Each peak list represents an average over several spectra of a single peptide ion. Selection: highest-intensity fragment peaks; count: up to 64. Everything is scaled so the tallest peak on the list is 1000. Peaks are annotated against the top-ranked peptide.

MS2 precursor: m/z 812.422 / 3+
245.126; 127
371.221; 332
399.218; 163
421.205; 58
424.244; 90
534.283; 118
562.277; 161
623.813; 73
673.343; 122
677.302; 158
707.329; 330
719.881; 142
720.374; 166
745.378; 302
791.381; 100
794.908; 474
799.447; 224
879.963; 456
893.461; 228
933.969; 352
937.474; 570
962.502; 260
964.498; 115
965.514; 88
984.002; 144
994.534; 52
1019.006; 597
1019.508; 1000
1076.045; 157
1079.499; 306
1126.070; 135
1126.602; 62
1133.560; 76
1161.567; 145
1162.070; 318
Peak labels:
* 799.447 = y7
* 962.502 = y8
* 623.813 = y10^2+
* 673.343 = y11^2+
* 745.378 = y13^2+
* 794.908 = y14^2+
* 879.963 = y16^2+
* 937.474 = y17^2+
* 1019.006 = y18^2+
* 1161.567 = y21^2+
* 399.218 = b4
* 562.277 = b5
* 677.302 = b6
* 371.221 = a4
* 534.283 = a5
* 1019.508 = y18^2+ isotope
* 1162.070 = y21^2+ isotope
Assignment: IGDIYDGIVGSVFHYGAFVHLR
Reliability: probable
Mods: none; Formula: C115H167N29O30

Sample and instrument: Derived from Zea mays. Fragmentation was done with CID.